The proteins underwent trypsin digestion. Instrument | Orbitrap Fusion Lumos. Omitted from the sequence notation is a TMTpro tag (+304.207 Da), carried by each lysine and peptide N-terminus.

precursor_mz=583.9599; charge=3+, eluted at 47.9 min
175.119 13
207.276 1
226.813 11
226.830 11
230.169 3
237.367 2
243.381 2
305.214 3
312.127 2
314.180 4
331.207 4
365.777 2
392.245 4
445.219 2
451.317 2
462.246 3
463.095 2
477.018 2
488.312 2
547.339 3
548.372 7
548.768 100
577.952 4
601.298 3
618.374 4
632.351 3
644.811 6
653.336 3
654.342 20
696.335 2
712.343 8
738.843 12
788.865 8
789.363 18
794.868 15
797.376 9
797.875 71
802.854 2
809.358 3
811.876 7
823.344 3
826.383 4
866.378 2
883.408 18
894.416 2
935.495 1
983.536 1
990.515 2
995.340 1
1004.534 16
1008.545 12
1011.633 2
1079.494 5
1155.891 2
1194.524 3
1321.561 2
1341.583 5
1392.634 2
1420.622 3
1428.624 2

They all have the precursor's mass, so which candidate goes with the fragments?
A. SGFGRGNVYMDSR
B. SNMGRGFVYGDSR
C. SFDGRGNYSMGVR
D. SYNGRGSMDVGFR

C, that is, SFDGRGNYSMGVR. Matched b and y ions by option: 2 for A, 3 for B, 12 for C and 2 for D.

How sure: 99%
Fragment annotation:
175.12 y1+
331.21 y3+
462.25 y4+
712.34 y6+
826.38 y7+
883.41 y8+
548.77 y10++
392.25 b1+
654.34 b3+
601.30 b8++
644.81 b9++
738.84 b11++
314.18 y3-NH3+
445.22 y4-NH3+
809.36 y7-NH3+
866.38 y8-NH3+
1079.49 y10-NH3+
1194.52 y11-NH3+
1341.58 y12-NH3+
577.95 precursor-H2O+++
305.21 whole tag